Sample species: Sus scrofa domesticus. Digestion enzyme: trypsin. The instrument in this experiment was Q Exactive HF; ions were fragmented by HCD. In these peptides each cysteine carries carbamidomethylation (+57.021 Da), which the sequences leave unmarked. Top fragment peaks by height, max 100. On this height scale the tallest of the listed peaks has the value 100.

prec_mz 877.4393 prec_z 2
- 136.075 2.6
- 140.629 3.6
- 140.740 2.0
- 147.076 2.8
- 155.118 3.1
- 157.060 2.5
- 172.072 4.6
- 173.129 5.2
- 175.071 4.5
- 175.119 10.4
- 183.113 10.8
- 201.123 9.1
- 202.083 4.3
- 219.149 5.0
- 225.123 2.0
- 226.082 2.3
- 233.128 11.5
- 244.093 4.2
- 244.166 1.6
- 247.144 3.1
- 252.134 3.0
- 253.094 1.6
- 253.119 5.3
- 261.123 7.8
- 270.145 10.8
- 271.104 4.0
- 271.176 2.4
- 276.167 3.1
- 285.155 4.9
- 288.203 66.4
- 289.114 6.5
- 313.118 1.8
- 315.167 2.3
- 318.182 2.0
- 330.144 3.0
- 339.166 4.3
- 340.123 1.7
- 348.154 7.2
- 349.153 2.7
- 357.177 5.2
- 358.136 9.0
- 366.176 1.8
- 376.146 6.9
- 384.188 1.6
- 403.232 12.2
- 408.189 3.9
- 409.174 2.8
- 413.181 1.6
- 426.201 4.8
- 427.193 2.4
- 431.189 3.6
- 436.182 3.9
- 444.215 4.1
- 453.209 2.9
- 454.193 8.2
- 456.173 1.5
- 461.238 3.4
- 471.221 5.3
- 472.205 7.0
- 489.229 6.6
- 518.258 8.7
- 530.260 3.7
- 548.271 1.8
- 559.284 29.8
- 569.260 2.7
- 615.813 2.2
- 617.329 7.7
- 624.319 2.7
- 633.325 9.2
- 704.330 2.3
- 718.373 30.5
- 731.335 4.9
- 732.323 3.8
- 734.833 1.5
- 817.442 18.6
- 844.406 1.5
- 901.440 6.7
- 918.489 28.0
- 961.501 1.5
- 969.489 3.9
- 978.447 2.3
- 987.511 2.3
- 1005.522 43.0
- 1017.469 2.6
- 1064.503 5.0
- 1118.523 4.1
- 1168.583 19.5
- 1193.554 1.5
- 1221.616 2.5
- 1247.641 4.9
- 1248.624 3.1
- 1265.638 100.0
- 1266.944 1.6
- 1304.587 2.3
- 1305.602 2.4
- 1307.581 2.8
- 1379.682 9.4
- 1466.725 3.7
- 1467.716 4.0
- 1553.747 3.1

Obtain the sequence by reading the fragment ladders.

In neutral form, the 2+ precursor at m/z 877.4393 has a mass of 1752.864 Da.

With water plus a proton (19.018) as the starting point, the y ladder from the C-terminus reads:
y1 175.119: +156.101 = R
y2 288.203: +113.084 = L/I
y3 403.232: +115.029 = D
y4 518.258: +115.026 = D
y5 617.329: +99.071 = V
y6 718.373: +101.044 = T
y7 817.442: +99.069 = V
y8 918.489: +101.047 = T
y9 1005.522: +87.033 = S
y10 1168.583: +163.061 = Y
y11 1265.638: +97.055 = P
y12 1379.682: +114.044 = N
y13 1466.725: +87.043 = S
y14 1553.747: +87.022 = S
From the last y ion to the whole peptide (MH+): 200.12 = a gap that may be L/I + S, or T + V (this step gives no order)

b series from the N-terminal end, starting value H+ (1.007):
b2 201.123: +200.116 = a gap that may be L/I + S, or T + V (this step gives no order)
b(n) 489.229: +288.106 = a gap that may be C(+57.02) + K, or C(+57.02) + Q (this step gives no order)

Together the steps give (200.116 Da)SSNPYSTVTVDDLR, with each open stretch written as its mass. Mass does not tell L from I, so L stands for either.

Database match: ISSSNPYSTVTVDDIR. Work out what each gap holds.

- IS: calculated 200.116, observed 200.116
Its calculated mass is 1752.853 Da, and the precursor gives 1752.864.

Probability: 0.99
Ions assigned: [(175.119, "y(1)"), (288.203, "y(2)"), (403.232, "y(3)"), (518.258, "y(4)"), (617.329, "y(5)"), (718.373, "y(6)"), (817.442, "y(7)"), (918.489, "y(8)"), (1005.522, "y(9)"), (1168.583, "y(10)"), (1265.638, "y(11)"), (633.325, "y(11)++"), (1379.682, "y(12)"), (1466.725, "y(13)"), (1553.747, "y(14)"), (201.123, "b(2)"), (489.229, "b(5)"), (271.176, "y(2)-NH3"), (987.511, "y(9)-H2O"), (624.319, "y(11)-H2O++"), (183.113, "b(2)-H2O"), (270.145, "b(3)-H2O"), (357.177, "b(4)-H2O"), (471.221, "b(5)-H2O"), (472.205, "b(5)-NH3"), (569.260, "b(6)-NH3"), (731.335, "b(7)-H2O"), (732.323, "b(7)-NH3"), (173.129, "a(2)"), (461.238, "a(5)"), (147.076, "internal SS-CO"), (157.060, "internal SS-H2O"), (175.071, "internal SS"), (202.083, "internal SN"), (233.128, "internal PY-CO"), (261.123, "internal PY"), (271.104, "internal SSN-H2O"), (289.114, "internal SSN"), (330.144, "internal PYS-H2O"), (348.154, "internal PYS"), (376.146, "internal SSSN"), (548.271, "internal PYSTV"), (136.075, "imm. Y"), (1467.716, "y(13) 13C")]
Apparently also in the isolation window: VFAENEYGIGDPGETR/2 at m/z 877.41, with b(2) 247.144, y(2) 276.167, b(3) 318.182, y(5) 559.284, y(9) 901.440, y(10) 1064.503, y(12) 1307.581